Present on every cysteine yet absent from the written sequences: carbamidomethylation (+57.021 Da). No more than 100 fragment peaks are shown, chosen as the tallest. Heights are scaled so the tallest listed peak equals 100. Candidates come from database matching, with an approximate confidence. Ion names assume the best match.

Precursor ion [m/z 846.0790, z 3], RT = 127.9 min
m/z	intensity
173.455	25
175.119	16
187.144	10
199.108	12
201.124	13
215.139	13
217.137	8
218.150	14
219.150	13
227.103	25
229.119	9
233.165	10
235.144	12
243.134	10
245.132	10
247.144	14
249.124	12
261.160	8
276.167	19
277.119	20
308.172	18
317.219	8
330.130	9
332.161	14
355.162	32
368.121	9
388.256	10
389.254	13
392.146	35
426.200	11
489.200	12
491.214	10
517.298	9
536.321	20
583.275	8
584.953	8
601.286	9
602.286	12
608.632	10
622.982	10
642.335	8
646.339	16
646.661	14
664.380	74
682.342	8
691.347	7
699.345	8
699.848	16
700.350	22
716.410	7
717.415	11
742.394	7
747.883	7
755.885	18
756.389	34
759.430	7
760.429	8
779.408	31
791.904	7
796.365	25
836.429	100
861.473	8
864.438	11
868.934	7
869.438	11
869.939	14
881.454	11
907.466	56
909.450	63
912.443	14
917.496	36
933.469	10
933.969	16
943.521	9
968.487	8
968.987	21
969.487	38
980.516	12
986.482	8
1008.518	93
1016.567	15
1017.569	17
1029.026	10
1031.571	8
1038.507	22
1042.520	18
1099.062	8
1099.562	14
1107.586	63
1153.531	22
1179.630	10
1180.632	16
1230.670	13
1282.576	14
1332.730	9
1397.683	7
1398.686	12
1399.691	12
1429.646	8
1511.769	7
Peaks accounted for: 175.119 y1 +R | 276.167 y2 +T | 389.254 y3 +L | 536.321 y4 +F | 664.380 y5 +Q | 779.408 y6 +N[+0.9840] | 836.429 y7 +G | 907.466 y8 +A | 1038.507 y9 +M | 1153.531 y10 +D | 1282.576 y11 +E | 1429.646 y12 +F | 308.172 b3 +GIH | 796.365 b7 | 909.450 b8 +L | 1008.518 b9 +V | 1107.586 b10 +V | 881.454 a8 | 980.516 a9 | 392.146 EFD internal | 489.200 PEFD internal | 491.214 VFED internal | 602.286 PEFDL internal
Candidate: GIHPEFDLVVFEDMAGN[+0.9840]QFLTR
Probability: 0.99
Could also be: -
Calculated mass: 2535.2104 Da
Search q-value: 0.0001
Measured neutral mass: 2535.215 Da

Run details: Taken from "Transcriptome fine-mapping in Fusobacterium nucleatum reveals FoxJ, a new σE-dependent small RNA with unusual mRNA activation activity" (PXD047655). The sample originates from Fusobacterium nucleatum subsp. nucleatum ATCC 23726. Recorded for this sample: strain: ATCC 23726; material: cells; genome: NZ_CP028109.1. Cleaved with trypsin. Acquisition details: instrument Orbitrap Fusion, fragmentation HCD.